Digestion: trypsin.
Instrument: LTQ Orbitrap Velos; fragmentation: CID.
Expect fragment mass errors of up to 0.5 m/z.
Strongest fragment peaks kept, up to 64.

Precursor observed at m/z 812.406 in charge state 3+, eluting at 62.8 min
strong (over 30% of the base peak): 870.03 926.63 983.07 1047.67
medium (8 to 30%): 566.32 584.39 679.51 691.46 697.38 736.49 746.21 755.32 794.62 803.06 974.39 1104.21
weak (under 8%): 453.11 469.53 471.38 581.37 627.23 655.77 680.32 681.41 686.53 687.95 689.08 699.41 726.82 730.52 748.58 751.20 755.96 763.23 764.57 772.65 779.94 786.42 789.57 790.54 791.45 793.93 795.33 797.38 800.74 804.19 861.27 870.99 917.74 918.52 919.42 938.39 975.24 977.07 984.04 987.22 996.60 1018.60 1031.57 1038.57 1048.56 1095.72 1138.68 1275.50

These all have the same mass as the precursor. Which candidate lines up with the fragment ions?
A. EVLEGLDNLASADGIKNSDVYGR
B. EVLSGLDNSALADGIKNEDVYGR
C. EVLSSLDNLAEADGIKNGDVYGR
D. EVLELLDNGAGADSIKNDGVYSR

(D)

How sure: very strong
What each peak is: [(471.38, "b4"), (566.32, "b5-H2O"), (581.37, "y5"), (584.39, "b5"), (679.51, "b6-H2O"), (680.32, "b6-H2O M+1"), (691.46, "y13^2+"), (697.38, "b6"), (736.49, "y21^3+"), (755.32, "y15^2+"), (794.62, "b7-H2O"), (870.03, "y17^2+"), (926.63, "b8 or y18^2+"), (938.39, "y8"), (974.39, "y19-H2O^2+ or y19-NH3^2+"), (983.07, "y19^2+"), (1047.67, "y20^2+"), (1104.21, "y21^2+"), (1138.68, "y10")]